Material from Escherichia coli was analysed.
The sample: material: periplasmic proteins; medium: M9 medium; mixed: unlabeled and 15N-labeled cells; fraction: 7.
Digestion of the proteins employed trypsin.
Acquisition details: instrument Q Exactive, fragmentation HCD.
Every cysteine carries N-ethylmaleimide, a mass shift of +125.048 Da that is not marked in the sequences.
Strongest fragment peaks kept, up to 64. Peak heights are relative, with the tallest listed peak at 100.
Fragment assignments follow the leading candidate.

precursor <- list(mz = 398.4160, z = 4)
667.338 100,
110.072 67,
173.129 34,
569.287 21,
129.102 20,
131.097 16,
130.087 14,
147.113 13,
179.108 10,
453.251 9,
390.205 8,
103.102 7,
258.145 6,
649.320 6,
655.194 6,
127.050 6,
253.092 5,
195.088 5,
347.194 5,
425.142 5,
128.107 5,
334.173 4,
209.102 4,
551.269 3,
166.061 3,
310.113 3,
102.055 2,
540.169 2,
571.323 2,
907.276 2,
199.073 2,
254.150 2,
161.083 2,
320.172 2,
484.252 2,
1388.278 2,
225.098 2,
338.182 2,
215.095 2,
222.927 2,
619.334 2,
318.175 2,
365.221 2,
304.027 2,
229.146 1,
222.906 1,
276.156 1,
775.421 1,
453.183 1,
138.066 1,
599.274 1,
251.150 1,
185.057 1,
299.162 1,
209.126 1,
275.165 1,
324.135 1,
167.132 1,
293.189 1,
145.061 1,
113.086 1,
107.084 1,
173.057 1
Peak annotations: 102.055 is immonium E | 110.072 is immonium H | 129.102 is y1-H2O | 130.087 is y1-NH3 | 147.113 is y1 | 173.129 is a2 | 258.145 is y2-H2O | 276.156 is y2 | 310.113 is internal HGD | 320.172 is b3-H2O | 338.182 is b3 | 347.194 is y3 | 425.142 is internal HGDD | 484.252 is y4 | 599.274 is y5
Call: SIHGDDDDHDHAEK - 90%
Mods: none
Precursor error: +0.4 ppm
Cleavages seen: 6 of 13
Protein's organism: Escherichia coli
Residues whose order the peaks leave open: S1-H3, G4-H9